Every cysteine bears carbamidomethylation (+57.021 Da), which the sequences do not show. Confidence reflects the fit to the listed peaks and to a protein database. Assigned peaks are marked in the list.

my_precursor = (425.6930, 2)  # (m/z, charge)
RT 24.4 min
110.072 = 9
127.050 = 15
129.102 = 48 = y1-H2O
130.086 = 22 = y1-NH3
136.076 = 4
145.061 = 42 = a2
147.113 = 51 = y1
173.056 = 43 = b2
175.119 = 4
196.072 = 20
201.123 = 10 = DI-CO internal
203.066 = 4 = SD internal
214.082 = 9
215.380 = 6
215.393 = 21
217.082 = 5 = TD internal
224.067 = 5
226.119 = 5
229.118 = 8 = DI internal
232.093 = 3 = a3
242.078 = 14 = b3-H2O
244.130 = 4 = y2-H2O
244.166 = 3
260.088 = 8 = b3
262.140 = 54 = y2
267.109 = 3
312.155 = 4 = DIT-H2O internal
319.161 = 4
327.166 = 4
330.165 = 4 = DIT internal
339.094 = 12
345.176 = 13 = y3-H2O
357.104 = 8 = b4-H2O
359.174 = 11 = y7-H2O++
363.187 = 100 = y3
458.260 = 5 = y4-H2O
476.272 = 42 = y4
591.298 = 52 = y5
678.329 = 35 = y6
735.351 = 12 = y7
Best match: DGSDITDK, probability 99%
Mods: none | Calculated monoisotopic mass: 849.3716 Da | Precursor error: -0.2 ppm | Stretches of unproven order: none

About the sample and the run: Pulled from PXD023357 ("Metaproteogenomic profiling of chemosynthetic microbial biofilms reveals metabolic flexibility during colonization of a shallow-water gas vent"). Recorded for this sample: organism: microbial mat metagenome (Epsilon- and Gammaproteobacteria); material: filamentous microbial biofilm; setting: shallow-water marine gas vent, about 3 m depth; extract: total protein, Laemmli buffer and urea, in-gel trypsin digest; method: label-free nanoLC-MS/MS, C18, Q Exactive HF, data-dependent acquisition. Digest: trypsin.